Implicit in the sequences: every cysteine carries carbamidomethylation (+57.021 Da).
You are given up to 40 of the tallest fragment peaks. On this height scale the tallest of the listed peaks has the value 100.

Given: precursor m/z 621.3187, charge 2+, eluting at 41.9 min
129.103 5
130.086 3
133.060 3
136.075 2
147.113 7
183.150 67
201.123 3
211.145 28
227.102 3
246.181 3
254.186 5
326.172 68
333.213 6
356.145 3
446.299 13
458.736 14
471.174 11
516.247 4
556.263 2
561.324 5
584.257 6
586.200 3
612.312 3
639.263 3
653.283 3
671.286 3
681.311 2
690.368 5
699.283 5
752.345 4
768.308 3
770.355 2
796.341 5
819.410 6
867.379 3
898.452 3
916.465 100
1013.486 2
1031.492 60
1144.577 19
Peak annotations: y1 147.11, y2 246.18, y3 333.21, y4 446.30, y5 561.32, y6 690.37, y7 819.41, y8 916.47, y8²⁺ 458.74, y9 1031.49, y9²⁺ 516.25, y10 1144.58, b2 211.15, b3 326.17, b6 681.31, b7 796.34, y1-H2O 129.10, y1-NH3 130.09, y8-H2O 898.45, y9-H2O 1013.49, a2 183.15, parent-H2O²⁺ 612.31, internal-LS 201.12, internal-PE 227.10, internal-PEE 356.15, internal-DPEE 471.17, internal-PEEDL 584.26, internal-PEEDLS 671.29
Candidate: PLDPEEDLSVK
Certainty: confident, 99%
Modified residues: none
Chemical formula: C54H88N12O21
Calculated mass: 1240.6187 Da
Share of listed intensity explained: 92%
Cleavages seen: 10 of 10
From protein: Protocadherin-12 (PCDH12, Q9NPG4)
Organism: Homo sapiens
Precursor neutral mass: 1240.623 Da

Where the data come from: The sample comes from Homo sapiens. Tandem mass spectra were obtained by HCD.